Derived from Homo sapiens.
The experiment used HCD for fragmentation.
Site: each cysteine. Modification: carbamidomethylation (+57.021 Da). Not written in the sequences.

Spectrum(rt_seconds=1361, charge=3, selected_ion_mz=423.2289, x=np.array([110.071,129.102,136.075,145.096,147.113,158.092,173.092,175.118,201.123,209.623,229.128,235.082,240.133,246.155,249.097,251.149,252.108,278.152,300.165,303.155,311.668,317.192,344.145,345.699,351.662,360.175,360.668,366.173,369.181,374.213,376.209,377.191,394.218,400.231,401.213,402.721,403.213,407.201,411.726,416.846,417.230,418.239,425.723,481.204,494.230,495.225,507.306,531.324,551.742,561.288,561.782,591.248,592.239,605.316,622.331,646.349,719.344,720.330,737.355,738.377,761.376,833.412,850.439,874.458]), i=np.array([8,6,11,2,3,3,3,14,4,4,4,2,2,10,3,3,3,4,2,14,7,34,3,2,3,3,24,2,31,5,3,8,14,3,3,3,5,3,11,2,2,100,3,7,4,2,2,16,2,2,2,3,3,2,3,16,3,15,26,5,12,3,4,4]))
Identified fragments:
| m/z | ion |
|---|---|
| 110.07 | imm(H) |
| 145.10 | int TA-CO |
| 158.09 | y1-NH3 |
| 173.09 | int TA |
| 175.12 | y1 |
| 209.62 | y4++ |
| 229.13 | y2-NH3 |
| 240.13 | b2-NH3 |
| 246.16 | y2 |
| 251.15 | int HL |
| 300.17 | y3-NH3 |
| 303.16 | b5-NH3++ |
| 311.67 | b5++ |
| 317.19 | y3 |
| 344.15 | int LDD |
| 360.18 | b6-H2O++ |
| 360.67 | b6-NH3++ |
| 366.17 | int HLD |
| 369.18 | b6++ |
| 376.21 | b3-H2O |
| 377.19 | b3-NH3 |
| 394.22 | b3 |
| 400.23 | y4-H2O |
| 401.21 | y4-NH3 |
| 418.24 | y4 |
| 425.72 | b7++ |
| 481.20 | int HLDD |
| 494.23 | int QHLD |
| 507.31 | b4 |
| 531.32 | y5 |
| 561.29 | y10-H2O++ |
| 561.78 | y10-NH3++ |
| 622.33 | b5 |
| 646.35 | y6 |
| 719.34 | b6-H2O |
| 720.33 | b6-NH3 |
| 737.36 | b6 |
| 761.38 | y7 |
| 833.41 | b7-NH3 |
| 850.44 | b7 |
| 874.46 | y8 |
Proposed peptide: KQHLDDITAAR
Assignment confidence: 99%
Not ruled out: none close
Formula: C53H90N18O18
Error: -2.5 ppm
Share of listed intensity explained: 83%
Cleavages seen: 8 of 10
Protein's organism: Homo sapiens
Residues the ladder does not order: K1-H3